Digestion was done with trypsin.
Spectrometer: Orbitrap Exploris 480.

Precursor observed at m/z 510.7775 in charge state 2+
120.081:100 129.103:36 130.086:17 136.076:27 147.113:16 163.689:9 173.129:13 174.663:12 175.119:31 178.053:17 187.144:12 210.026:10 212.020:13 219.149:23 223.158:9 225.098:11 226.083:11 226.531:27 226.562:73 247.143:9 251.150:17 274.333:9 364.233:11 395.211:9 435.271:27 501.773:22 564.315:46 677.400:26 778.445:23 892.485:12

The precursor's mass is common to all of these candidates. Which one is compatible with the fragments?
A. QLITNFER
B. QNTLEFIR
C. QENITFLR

The peptide is QNTLEFIR (B).

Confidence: very high, 99%
Labelled peaks:
120.081  immonium F
564.315  y4
175.119  y1
435.271  y3
677.400  y5
778.445  y6
501.773  prec-H2O++
892.485  y7
225.098  b2-H2O
226.083  b2-NH3